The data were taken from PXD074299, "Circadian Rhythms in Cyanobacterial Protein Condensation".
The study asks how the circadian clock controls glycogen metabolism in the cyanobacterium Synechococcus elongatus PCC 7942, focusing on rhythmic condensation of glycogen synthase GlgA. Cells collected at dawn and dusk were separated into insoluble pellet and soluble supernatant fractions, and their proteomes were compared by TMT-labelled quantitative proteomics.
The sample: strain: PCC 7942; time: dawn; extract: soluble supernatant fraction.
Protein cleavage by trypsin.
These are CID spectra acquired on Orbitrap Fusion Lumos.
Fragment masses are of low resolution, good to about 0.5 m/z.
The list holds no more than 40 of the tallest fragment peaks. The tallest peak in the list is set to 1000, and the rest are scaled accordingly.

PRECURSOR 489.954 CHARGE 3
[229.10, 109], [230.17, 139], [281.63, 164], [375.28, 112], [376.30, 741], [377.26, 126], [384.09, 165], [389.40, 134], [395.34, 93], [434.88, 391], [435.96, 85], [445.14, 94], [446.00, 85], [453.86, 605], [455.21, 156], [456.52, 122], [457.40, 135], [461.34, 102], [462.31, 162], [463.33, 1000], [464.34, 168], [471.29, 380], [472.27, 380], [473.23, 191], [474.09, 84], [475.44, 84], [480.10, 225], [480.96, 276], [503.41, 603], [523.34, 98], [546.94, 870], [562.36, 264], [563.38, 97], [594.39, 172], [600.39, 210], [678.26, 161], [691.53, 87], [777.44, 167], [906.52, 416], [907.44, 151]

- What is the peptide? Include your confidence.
  #1 (+229.16)-YGLDVEVSK(+229.16) (prob. 0.99)

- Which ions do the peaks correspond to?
  - y1+, 376.30
- y1+ isotope, 377.26
- b5++, 389.40
- y2+, 463.33
- y2+ isotope, 464.34
- b7++, 503.41
- b8++, 546.94
- y3+, 562.36
- b4+, 678.26
- y4+, 691.53
- b5+, 777.44
- b6+, 906.52
- b6+ isotope, 907.44

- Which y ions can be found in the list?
  y1, y2, y3 and y4.

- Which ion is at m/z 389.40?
  m/z 389.40 is labelled b5++, which refers to the first 5 residues (YGLDV), charge 2+.